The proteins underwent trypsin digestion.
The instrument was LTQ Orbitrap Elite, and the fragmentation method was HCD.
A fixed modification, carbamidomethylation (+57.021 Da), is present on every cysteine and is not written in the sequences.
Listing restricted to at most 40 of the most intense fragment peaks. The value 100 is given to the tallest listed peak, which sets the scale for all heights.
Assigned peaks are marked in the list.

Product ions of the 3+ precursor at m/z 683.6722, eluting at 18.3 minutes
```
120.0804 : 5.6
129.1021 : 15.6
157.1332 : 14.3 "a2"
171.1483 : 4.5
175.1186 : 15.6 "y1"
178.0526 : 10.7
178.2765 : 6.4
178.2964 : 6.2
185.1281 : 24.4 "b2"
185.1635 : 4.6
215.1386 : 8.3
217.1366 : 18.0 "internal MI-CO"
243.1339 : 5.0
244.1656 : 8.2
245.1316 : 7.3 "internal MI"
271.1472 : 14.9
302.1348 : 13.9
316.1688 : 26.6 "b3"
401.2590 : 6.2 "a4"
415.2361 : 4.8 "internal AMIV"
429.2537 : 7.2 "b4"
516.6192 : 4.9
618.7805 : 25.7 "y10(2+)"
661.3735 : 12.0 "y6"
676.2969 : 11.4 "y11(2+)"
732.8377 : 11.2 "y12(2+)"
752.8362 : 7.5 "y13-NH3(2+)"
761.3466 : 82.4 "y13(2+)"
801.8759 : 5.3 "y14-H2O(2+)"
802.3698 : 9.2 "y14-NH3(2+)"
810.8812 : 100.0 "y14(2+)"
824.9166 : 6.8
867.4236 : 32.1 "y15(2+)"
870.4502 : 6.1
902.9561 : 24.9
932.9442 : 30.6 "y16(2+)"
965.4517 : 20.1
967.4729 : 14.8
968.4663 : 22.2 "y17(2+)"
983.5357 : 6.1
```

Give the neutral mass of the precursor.
First m/z − 1.00728, then × 3: 2047.995 Da.

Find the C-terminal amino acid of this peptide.
Arginine, written R.

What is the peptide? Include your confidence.
LAMIVGIDCYHDTTAGRR
P(correct): 99%